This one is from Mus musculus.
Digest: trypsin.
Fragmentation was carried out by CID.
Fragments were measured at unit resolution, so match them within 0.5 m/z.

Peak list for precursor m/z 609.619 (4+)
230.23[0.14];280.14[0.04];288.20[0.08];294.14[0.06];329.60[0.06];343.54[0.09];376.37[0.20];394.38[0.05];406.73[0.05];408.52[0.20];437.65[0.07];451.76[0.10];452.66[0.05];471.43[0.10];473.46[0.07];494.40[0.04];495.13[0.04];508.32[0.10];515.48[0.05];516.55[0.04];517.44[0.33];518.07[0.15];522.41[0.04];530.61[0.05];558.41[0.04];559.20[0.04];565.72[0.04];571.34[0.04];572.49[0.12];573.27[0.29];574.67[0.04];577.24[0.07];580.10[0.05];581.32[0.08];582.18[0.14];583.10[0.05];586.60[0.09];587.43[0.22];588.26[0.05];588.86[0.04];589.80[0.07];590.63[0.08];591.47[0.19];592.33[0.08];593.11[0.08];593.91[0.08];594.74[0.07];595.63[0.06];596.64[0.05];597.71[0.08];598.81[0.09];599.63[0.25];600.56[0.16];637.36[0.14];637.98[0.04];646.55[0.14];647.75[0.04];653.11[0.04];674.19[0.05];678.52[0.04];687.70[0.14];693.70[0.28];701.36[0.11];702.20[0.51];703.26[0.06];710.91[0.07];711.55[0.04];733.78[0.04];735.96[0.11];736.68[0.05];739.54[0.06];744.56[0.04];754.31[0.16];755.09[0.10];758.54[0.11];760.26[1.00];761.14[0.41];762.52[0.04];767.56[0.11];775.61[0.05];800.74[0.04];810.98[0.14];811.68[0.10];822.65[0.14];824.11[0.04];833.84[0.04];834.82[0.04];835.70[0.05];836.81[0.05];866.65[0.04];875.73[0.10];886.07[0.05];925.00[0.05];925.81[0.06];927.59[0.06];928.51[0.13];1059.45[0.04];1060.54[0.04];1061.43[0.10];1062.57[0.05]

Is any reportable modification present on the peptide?
Yes. To report: a TMT 6/10/11-plex tag on the N-terminus, a TMT 6/10/11-plex tag on K1 and a TMT 6/10/11-plex tag on K14.

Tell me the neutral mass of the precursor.
Take the m/z, subtract 1.00728, multiply what remains by 4, and you get 2434.447 Da.

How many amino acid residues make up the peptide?
Its length is 14 residues.

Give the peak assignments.
y1 +K[+229.1629] = 376.37; y6²⁺ = 517.44; y7²⁺ +E = 582.18; y8²⁺ +E = 646.55; y10²⁺ +LE = 767.56; y11²⁺ +S = 810.98; y12²⁺ +E = 875.73; b1 +[+229.1629]-K[+229.1629] = 587.43; b3²⁺ +VE = 408.52; b4²⁺ +S = 451.76; b5²⁺ +L = 508.32; b8²⁺ +EEE = 702.20; b10²⁺ +IQ = 822.65; b13³⁺ +FLR = 687.70; b7²⁺ or y8-H2O²⁺ = 637.36; b9²⁺ or y10-H2O²⁺ = 758.54; b1 13C = 588.26

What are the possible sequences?
1. [+229.1629]-K[+229.1629]VESLEEEIQFLRK[+229.1629] (99%)